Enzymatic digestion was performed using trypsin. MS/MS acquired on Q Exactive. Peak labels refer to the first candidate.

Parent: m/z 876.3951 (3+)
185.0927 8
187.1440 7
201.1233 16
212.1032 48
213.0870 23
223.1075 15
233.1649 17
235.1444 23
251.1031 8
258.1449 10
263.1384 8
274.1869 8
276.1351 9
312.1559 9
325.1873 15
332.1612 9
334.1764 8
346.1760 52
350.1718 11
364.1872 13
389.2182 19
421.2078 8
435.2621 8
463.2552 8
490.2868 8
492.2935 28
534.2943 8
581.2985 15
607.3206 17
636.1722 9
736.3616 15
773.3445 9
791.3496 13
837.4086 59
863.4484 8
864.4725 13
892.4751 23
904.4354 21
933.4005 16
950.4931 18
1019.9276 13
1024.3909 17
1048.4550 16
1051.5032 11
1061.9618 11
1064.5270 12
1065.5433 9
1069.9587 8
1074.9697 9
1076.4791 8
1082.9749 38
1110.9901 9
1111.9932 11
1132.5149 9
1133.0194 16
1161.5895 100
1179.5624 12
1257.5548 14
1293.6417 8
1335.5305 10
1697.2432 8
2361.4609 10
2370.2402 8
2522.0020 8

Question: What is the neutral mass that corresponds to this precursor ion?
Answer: First m/z − 1.00728, then × 3: 2626.163 Da.

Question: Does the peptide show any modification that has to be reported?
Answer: Yes, list carbamidomethylation on C5.

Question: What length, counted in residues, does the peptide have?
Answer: Number of residues: 22.

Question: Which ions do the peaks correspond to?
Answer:
m/z 274.1869: y2 +VR
m/z 492.2935: y4 +FA
m/z 607.3206: y5 +D
m/z 736.3616: y6 +E
m/z 837.4086: y7 +T
m/z 950.4931: y8 +I
m/z 1064.5270: y9 +N
m/z 1161.5895: y10 +P
m/z 581.2985: y10^2+
m/z 389.2182: b3 +FLQ
m/z 1024.3909: b8
m/z 1335.5305: b11 +PDV
m/z 233.1649: a2
m/z 312.1559: int PDV
m/z 325.1873: int PNI

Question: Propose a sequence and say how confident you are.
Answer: FLQMC[+57.0215]NDDPDVMPNITEDFAVR (90%)

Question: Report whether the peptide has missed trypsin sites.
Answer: No.

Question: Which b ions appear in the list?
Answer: b3, b8 and b11.